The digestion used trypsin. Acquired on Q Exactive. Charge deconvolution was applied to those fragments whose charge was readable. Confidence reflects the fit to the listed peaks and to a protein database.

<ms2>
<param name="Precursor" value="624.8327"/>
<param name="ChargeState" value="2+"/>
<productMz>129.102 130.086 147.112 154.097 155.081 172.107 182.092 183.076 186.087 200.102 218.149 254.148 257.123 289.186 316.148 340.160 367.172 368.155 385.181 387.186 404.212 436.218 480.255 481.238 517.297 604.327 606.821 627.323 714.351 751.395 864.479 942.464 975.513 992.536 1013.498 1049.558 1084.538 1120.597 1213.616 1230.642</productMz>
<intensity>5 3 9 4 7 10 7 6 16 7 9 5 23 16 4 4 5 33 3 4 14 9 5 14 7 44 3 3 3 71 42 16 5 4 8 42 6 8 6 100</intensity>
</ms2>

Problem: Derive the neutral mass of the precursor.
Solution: From (m/z − 1.00728) × 2 we get 1247.651 Da.

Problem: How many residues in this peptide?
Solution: A total of 12 residues.

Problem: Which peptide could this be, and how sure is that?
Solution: QAGQLFSLDAAK
Probability correct: 0.99

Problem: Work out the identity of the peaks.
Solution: y1-H2O = 129.102; y1-NH3 = 130.086; y1 = 147.112; a2 = 172.107; b2-H2O = 182.092; b2-NH3 = 183.076; internal GQ = 186.087; b2 = 200.102; y2 = 218.149; b3 = 257.123; y3 = 289.186; internal SLD = 316.148; b4-H2O = 367.172; b4-NH3 = 368.155; b4 = 385.181; y4-NH3 = 387.186; y4 = 404.212; b5-H2O = 480.255; b5-NH3 = 481.238; y5 = 517.297; y6 = 604.327; b6-H2O = 627.323; b7-H2O = 714.351; y7 = 751.395; y8 = 864.479; b9-H2O = 942.464; y9-NH3 = 975.513; y9 = 992.536; b10-H2O = 1013.498; y10 = 1049.558; b11-H2O = 1084.538; y11 = 1120.597

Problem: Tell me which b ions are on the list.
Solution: b2, b3 and b4.